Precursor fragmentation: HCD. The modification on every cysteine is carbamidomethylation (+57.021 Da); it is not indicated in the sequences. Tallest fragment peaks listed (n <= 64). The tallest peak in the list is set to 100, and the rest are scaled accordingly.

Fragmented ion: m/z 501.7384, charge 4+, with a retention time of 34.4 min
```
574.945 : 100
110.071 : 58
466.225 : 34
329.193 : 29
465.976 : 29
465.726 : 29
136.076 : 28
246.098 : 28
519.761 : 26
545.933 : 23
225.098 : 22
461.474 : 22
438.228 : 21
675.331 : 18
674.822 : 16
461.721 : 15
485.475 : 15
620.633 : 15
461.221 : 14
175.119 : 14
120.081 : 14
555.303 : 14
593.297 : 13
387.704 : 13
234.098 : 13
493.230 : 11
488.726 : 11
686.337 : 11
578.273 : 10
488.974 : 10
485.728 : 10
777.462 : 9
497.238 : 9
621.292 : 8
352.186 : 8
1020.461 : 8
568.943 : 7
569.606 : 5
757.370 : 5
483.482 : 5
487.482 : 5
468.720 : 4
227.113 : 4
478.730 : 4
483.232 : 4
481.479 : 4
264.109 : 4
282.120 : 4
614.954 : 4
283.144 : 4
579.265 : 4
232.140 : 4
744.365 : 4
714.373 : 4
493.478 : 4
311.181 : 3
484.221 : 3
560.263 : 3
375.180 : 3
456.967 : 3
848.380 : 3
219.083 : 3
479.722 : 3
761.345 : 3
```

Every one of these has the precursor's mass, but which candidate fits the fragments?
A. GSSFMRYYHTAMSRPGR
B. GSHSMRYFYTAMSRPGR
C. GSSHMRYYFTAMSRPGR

Answer: B
b and y ion matches: 7 for A, 13 for B and 10 for C.

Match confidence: firm, 99%
Fragment annotation: 110.071 is immonium H | 120.081 is immonium F | 136.076 is immonium Y | 175.119 is y1+ | 225.098 is int SH | 232.140 is y2+ | 264.109 is b3-H2O+ | 282.120 is b3+ | 311.181 is y3-H2O+ | 329.193 is y3+ | 352.186 is y6++ | 375.180 is int SMR | 387.704 is y7++ | 438.228 is y8++ | 465.726 is y15++++ | 465.976 is y15++++ isotope | 466.225 is y15++++ 2nd isotope | 487.482 is y16++++ | 497.238 is precursor-H2O++++ | 519.761 is y9++ | 545.933 is y13+++ | 555.303 is y5-NH3+ | 574.945 is y14+++ | 593.297 is y10++ | 620.633 is y15+++ | 674.822 is y11++ | 686.337 is y6-NH3+ | 744.365 is y12-NH3++ | 757.370 is y7-NH3+